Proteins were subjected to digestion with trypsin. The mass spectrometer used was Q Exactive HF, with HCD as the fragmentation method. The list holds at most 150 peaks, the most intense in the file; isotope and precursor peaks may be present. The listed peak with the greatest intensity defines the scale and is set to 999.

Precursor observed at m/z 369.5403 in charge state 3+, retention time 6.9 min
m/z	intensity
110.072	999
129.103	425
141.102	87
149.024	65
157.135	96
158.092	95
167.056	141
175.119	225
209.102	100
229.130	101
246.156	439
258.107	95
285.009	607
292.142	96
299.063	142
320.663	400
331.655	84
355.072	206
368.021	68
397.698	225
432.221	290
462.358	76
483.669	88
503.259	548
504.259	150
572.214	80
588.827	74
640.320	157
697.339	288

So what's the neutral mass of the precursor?
In daltons, 1105.599, from (m/z − 1.00728) × 3.

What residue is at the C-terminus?
Arginine [R].

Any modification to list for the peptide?
No, nothing to report.

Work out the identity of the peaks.
175.119 y1 | 246.156 y2 | 432.221 y4 | 503.259 y5 | 640.320 y6 | 320.663 y6++ | 697.339 y7 | 397.698 y8++ | 158.092 y1-NH3 | 229.130 y2-NH3 | 209.102 int(HA) | 258.107 int(AGE) | 292.142 int(PGH) | 110.072 imm H | 504.259 y5 iso1

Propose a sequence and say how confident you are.
* KLAPGHAGEAR: confident, 99%

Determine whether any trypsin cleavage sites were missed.
The peptide has 1, after K1.